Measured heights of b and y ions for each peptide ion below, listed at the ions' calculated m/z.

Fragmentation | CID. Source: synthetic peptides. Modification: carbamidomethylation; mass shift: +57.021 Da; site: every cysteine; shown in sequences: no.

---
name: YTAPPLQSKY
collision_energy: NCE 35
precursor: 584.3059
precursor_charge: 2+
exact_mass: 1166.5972
msms:
  - [182.0812, 1.5, "y1"]
  - [265.1183, 13.1, "b2"]
  - [310.1761, 2.5, "y2"]
  - [336.1554, 3.7, "b3"]
  - [368.2054, 1.4, "y6++"]
  - [397.2082, 6.6, "y3"]
  - [416.7318, 21.8, "y7++"]
  - [433.2082, 1.4, "b4"]
  - [452.2504, 30.7, "y8++"]
  - [493.7689, 2.9, "b9++"]
  - [502.7742, 1.2, "y9++"]
  - [525.2667, 3.7, "y4"]
  - [530.2609, 0.5, "b5"]
  - [638.3508, 0.8, "y5"]
  - [643.3450, 4.8, "b6"]
  - [735.4036, 11.9, "y6"]
  - [771.4036, 8.8, "b7"]
  - [832.4564, 100.0, "y7"]
  - [858.4356, 5.1, "b8"]
  - [903.4935, 44.4, "y8"]
  - [986.5306, 4.1, "b9"]
  - [1004.5411, 2.7, "y9"]

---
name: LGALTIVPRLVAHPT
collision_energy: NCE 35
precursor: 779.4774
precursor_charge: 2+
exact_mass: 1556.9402
msms:
  - [217.1183, 0.6, "y2"]
  - [242.1499, 2.4, "b3"]
  - [354.1772, 3.4, "y3"]
  - [355.2340, 2.8, "b4"]
  - [397.2376, 0.3, "y7++"]
  - [425.2143, 4.0, "y4"]
  - [445.7640, 0.8, "y8++"]
  - [456.2816, 4.5, "b5"]
  - [461.2976, 0.6, "b9++"]
  - [495.2982, 1.1, "y9++"]
  - [517.8397, 1.0, "b10++"]
  - [524.2827, 3.0, "y5"]
  - [567.3739, 2.9, "b11++"]
  - [569.3657, 4.7, "b6"]
  - [602.3641, 9.4, "y11++"]
  - [602.8925, 9.4, "b12++"]
  - [637.3668, 2.4, "y6"]
  - [658.9061, 9.4, "y12++"]
  - [668.4341, 5.9, "b7"]
  - [671.4219, 100.0, "b13++"]
  - [694.4246, 6.4, "y13++"]
  - [719.9483, 26.8, "b14++"]
  - [722.9354, 6.3, "y14++"]
  - [765.4869, 1.9, "b8"]
  - [793.4679, 1.8, "y7"]
  - [890.5207, 68.2, "y8"]
  - [921.5880, 2.1, "b9"]
  - [989.5891, 41.0, "y9"]
  - [1034.6721, 4.4, "b10"]
  - [1102.6731, 22.3, "y10"]
  - [1133.7405, 19.2, "b11"]
  - [1203.7208, 16.4, "y11"]
  - [1204.7776, 61.2, "b12"]
  - [1316.8049, 0.9, "y12"]
  - [1341.8365, 76.0, "b13"]
  - [1387.8420, 0.1, "y13"]
  - [1438.8893, 0.3, "b14"]
  - [1444.8634, 0.1, "y14"]

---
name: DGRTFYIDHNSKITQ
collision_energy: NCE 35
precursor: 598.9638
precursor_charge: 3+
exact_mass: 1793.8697
msms:
  - [173.0557, 0.2, "b2"]
  - [245.1552, 2.4, "y4++"]
  - [248.1241, 31.9, "y2"]
  - [289.1401, 0.9, "b5++"]
  - [329.1568, 4.3, "b3"]
  - [361.2082, 4.8, "y3"]
  - [370.6718, 4.7, "b6++"]
  - [414.2221, 89.5, "y7++"]
  - [427.2138, 5.2, "b7++"]
  - [430.2045, 6.0, "b4"]
  - [471.7356, 34.5, "y8++"]
  - [484.7273, 3.5, "b8++"]
  - [489.3031, 8.0, "y4"]
  - [528.2776, 14.0, "y9++"]
  - [553.2567, 85.1, "b9++"]
  - [576.3351, 49.0, "y5"]
  - [577.2729, 41.1, "b5"]
  - [610.2782, 42.5, "b10++"]
  - [653.7942, 33.0, "b11++"]
  - [683.3435, 14.9, "y11++"]
  - [690.3781, 62.5, "y6"]
  - [717.8417, 68.4, "b12++"]
  - [733.8674, 8.2, "y12++"]
  - [740.3362, 41.1, "b6"]
  - [774.3837, 91.5, "b13++"]
  - [824.9075, 100.0, "b14++"]
  - [827.4370, 16.5, "y7"]
  - [840.4286, 3.5, "y14++"]
  - [853.4203, 48.4, "b7"]
  - [942.4639, 14.5, "y8"]
  - [968.4472, 92.5, "b8"]
  - [1055.5480, 1.8, "y9"]
  - [1105.5061, 4.4, "b9"]
  - [1218.6113, 0.1, "y10"]
  - [1219.5491, 1.3, "b10"]
  - [1306.5811, 0.6, "b11"]
  - [1434.6760, 0.1, "b12"]

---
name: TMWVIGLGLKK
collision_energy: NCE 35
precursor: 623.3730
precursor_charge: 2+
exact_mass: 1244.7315
msms:
  - [233.0954, 6.7, "b2"]
  - [275.2078, 3.1, "y2"]
  - [308.2130, 0.1, "y6++"]
  - [388.2918, 1.8, "y3"]
  - [414.2893, 0.6, "y8++"]
  - [419.1747, 23.2, "b3"]
  - [445.3133, 63.1, "y4"]
  - [507.3289, 100.0, "y9++"]
  - [518.2432, 20.9, "b4"]
  - [558.3973, 8.2, "y5"]
  - [572.8492, 11.6, "y10++"]
  - [615.4188, 47.8, "y6"]
  - [631.3272, 2.1, "b5"]
  - [688.3487, 3.6, "b6"]
  - [728.5029, 62.1, "y7"]
  - [801.4327, 3.5, "b7"]
  - [827.5713, 44.5, "y8"]
  - [858.4542, 3.5, "b8"]
  - [971.5383, 4.9, "b9"]
  - [1013.6506, 50.7, "y9"]
  - [1099.6333, 1.9, "b10"]
  - [1144.6910, 0.3, "y10"]

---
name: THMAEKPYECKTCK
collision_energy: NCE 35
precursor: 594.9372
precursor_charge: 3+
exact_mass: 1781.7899
msms:
  - [221.0994, 1.8, "b4++"]
  - [239.1139, 17.8, "b2"]
  - [307.1435, 1.1, "y2"]
  - [348.6620, 0.8, "y5++"]
  - [349.6682, 0.5, "b6++"]
  - [370.1544, 8.5, "b3"]
  - [398.1945, 0.4, "b7++"]
  - [408.1911, 1.6, "y3"]
  - [413.1833, 0.3, "y6++"]
  - [441.1915, 1.9, "b4"]
  - [479.7262, 1.6, "b8++"]
  - [536.2861, 1.5, "y4"]
  - [543.2413, 7.3, "y8++"]
  - [544.2475, 1.9, "b9++"]
  - [570.2341, 3.9, "b5"]
  - [607.2888, 4.3, "y9++"]
  - [624.2628, 0.6, "b10++"]
  - [671.8101, 2.9, "y10++"]
  - [696.3168, 3.1, "y5"]
  - [698.3290, 6.3, "b6"]
  - [707.3287, 24.7, "y11++"]
  - [772.8489, 100.0, "y12++"]
  - [795.3818, 0.4, "b7"]
  - [818.8495, 1.3, "b13++"]
  - [825.3593, 1.9, "y6"]
  - [841.3784, 0.6, "y13++"]
  - [958.4451, 0.4, "b8"]
  - [988.4227, 1.0, "y7"]
  - [1085.4755, 6.6, "y8"]
  - [1087.4877, 1.2, "b9"]
  - [1213.5704, 0.4, "y9"]
  - [1247.5183, 0.1, "b10"]
  - [1342.6130, 0.1, "y10"]
  - [1375.6133, 0.1, "b11"]

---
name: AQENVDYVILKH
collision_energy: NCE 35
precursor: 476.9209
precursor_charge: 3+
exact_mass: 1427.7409
msms:
  - [156.0768, 4.2, "y1"]
  - [199.1315, 0.6, "y3++"]
  - [200.1030, 14.1, "b2"]
  - [255.6736, 1.3, "y4++"]
  - [284.1717, 1.1, "y2"]
  - [305.2078, 1.2, "y5++"]
  - [329.1456, 2.3, "b3"]
  - [386.7394, 9.5, "y6++"]
  - [397.2558, 2.8, "y3"]
  - [443.1885, 1.0, "b4"]
  - [444.2529, 3.4, "y7++"]
  - [493.7871, 1.9, "y8++"]
  - [510.3398, 5.6, "y4"]
  - [542.2569, 1.1, "b5"]
  - [550.8086, 13.3, "y9++"]
  - [609.4083, 1.7, "y5"]
  - [615.3299, 100.0, "y10++"]
  - [637.3430, 0.4, "b11++"]
  - [657.2839, 2.7, "b6"]
  - [679.3591, 4.2, "y11++"]
  - [772.4716, 1.7, "y6"]
  - [820.3472, 1.4, "b7"]
  - [887.4985, 0.6, "y7"]
  - [919.4156, 0.7, "b8"]
  - [986.5670, 0.2, "y8"]
  - [1032.4996, 0.3, "b9"]
  - [1145.5837, 0.5, "b10"]

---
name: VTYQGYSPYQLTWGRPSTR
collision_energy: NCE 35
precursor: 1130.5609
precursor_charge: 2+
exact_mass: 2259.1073
msms:
  - [363.1987, 3.0, "y3"]
  - [364.1867, 1.7, "b3"]
  - [460.2514, 100.0, "y4"]
  - [492.2453, 1.3, "b4"]
  - [537.2961, 2.5, "y9++"]
  - [549.2667, 4.6, "b5"]
  - [601.3254, 8.7, "y10++"]
  - [616.3525, 5.8, "y5"]
  - [673.3740, 9.5, "y6"]
  - [712.3301, 4.5, "b6"]
  - [731.3835, 44.7, "y12++"]
  - [774.8995, 38.4, "y13++"]
  - [799.3621, 25.8, "b7"]
  - [856.4312, 26.0, "y14++"]
  - [859.4533, 19.5, "y7"]
  - [884.9419, 41.8, "y15++"]
  - [896.4149, 8.4, "b8"]
  - [948.9712, 13.5, "y16++"]
  - [949.4652, 15.7, "b16++"]
  - [960.5010, 18.0, "y8"]
  - [1030.5028, 58.6, "y17++"]
  - [1043.5051, 11.6, "b18++"]
  - [1059.4781, 14.9, "b9"]
  - [1073.5851, 24.9, "y9"]
  - [1081.0267, 6.4, "y18++"]
  - [1187.5367, 5.8, "b10"]
  - [1201.6437, 7.0, "y10"]
  - [1300.6208, 10.6, "b11"]
  - [1364.7069, 2.4, "y11"]
  - [1401.6685, 54.1, "b12"]
  - [1461.7598, 16.1, "y12"]
  - [1548.7917, 9.8, "y13"]
  - [1587.7478, 2.5, "b13"]
  - [1644.7693, 1.0, "b14"]
  - [1711.8551, 1.6, "y14"]
  - [1768.8766, 6.6, "y15"]
  - [1800.8704, 54.7, "b15"]
  - [1896.9352, 0.5, "y16"]
  - [1897.9232, 0.5, "b16"]
  - [1984.9552, 2.0, "b17"]

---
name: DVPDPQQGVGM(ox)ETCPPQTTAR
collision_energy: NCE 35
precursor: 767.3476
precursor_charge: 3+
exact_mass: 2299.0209
msms:
  - [224.6293, 0.1, "y4++"]
  - [246.1561, 1.8, "y2"]
  - [312.1554, 1.4, "b3"]
  - [337.1850, 2.2, "y6++"]
  - [347.2037, 2.9, "y3"]
  - [385.7114, 27.0, "y7++"]
  - [427.1823, 4.9, "b4"]
  - [448.2514, 3.3, "y4"]
  - [465.7267, 9.2, "y8++"]
  - [516.2505, 2.5, "y9++"]
  - [524.2351, 2.9, "b5"]
  - [576.3100, 5.8, "y5"]
  - [580.7719, 2.9, "y10++"]
  - [652.2937, 12.1, "b6"]
  - [654.2896, 10.1, "y11++"]
  - [673.3628, 12.9, "y6"]
  - [682.8003, 100.0, "y12++"]
  - [732.3345, 25.5, "y13++"]
  - [760.8452, 3.5, "y14++"]
  - [770.4155, 3.5, "y7"]
  - [780.3522, 7.2, "b7"]
  - [824.8745, 16.2, "y15++"]
  - [837.3737, 3.2, "b8"]
  - [930.4462, 24.3, "y8"]
  - [936.4421, 40.8, "b9"]
  - [937.4302, 43.2, "y17++"]
  - [993.4636, 4.9, "b10"]
  - [994.9437, 7.3, "y18++"]
  - [1031.4939, 4.5, "y9"]
  - [1043.4701, 12.0, "y19++"]
  - [1140.4990, 1.7, "b11"]
  - [1160.5365, 2.1, "y10"]
  - [1269.5416, 1.8, "b12"]
  - [1307.5719, 0.4, "y11"]
  - [1364.5933, 0.3, "y12"]
  - [1370.5892, 2.1, "b13"]
  - [1463.6617, 0.4, "y13"]
  - [1530.6199, 5.5, "b14"]

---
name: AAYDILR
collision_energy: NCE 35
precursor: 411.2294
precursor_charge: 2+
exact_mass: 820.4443
msms:
  - [143.0815, 18.2, "b2"]
  - [175.1190, 4.3, "y1"]
  - [258.6606, 0.1, "y4++"]
  - [288.2030, 8.4, "y2"]
  - [306.1448, 7.3, "b3"]
  - [340.1923, 44.3, "y5++"]
  - [375.7109, 2.6, "y6++"]
  - [401.2871, 9.0, "y3"]
  - [421.1718, 3.2, "b4"]
  - [516.3140, 28.3, "y4"]
  - [534.2559, 5.4, "b5"]
  - [647.3399, 4.7, "b6"]
  - [679.3774, 100.0, "y5"]
  - [750.4145, 3.2, "y6"]

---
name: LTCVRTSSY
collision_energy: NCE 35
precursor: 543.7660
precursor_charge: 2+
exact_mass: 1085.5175
msms:
  - [182.0812, 12.0, "y1"]
  - [215.1390, 24.3, "b2"]
  - [269.1132, 18.1, "y2"]
  - [315.6732, 0.5, "b5++"]
  - [356.1452, 2.7, "y3"]
  - [366.1971, 0.8, "b6++"]
  - [375.1697, 7.3, "b3"]
  - [409.7131, 1.9, "b7++"]
  - [436.7002, 55.3, "y7++"]
  - [453.2291, 21.7, "b8++"]
  - [457.1929, 7.0, "y4"]
  - [474.2381, 8.3, "b4"]
  - [487.2240, 20.8, "y8++"]
  - [613.2940, 36.8, "y5"]
  - [630.3392, 16.1, "b5"]
  - [712.3624, 28.3, "y6"]
  - [731.3868, 6.8, "b6"]
  - [818.4189, 28.0, "b7"]
  - [872.3931, 100.0, "y7"]
  - [905.4509, 22.8, "b8"]
  - [973.4407, 8.3, "y8"]

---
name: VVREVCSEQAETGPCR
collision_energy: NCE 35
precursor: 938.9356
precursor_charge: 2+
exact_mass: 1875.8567
msms:
  - [335.1496, 0.5, "y2"]
  - [355.2452, 8.7, "b3"]
  - [432.2024, 6.5, "y3"]
  - [480.2344, 0.2, "b8++"]
  - [484.2878, 9.7, "b4"]
  - [489.2238, 17.7, "y4"]
  - [524.2299, 0.6, "y9++"]
  - [544.2637, 0.8, "b9++"]
  - [583.3562, 7.9, "b5"]
  - [590.2715, 78.2, "y5"]
  - [644.3035, 0.6, "b11++"]
  - [697.2953, 0.3, "y12++"]
  - [719.3141, 16.5, "y6"]
  - [723.3381, 0.2, "b13++"]
  - [743.3868, 9.3, "b6"]
  - [790.3512, 20.1, "y7"]
  - [830.4189, 7.7, "b7"]
  - [839.8672, 14.1, "y14++"]
  - [851.8798, 0.7, "b15++"]
  - [889.4014, 6.6, "y15++"]
  - [918.4098, 49.3, "y8"]
  - [959.4615, 45.3, "b8"]
  - [1047.4524, 13.5, "y9"]
  - [1087.5200, 21.3, "b9"]
  - [1134.4844, 33.7, "y10"]
  - [1158.5571, 22.5, "b10"]
  - [1287.5997, 100.0, "b11"]
  - [1294.5150, 43.1, "y11"]
  - [1388.6475, 20.3, "b12"]
  - [1393.5835, 27.5, "y12"]
  - [1445.6689, 23.4, "b13"]
  - [1522.6261, 28.9, "y13"]
  - [1542.7217, 1.0, "b14"]
  - [1678.7272, 0.3, "y14"]
  - [1702.7523, 7.5, "b15"]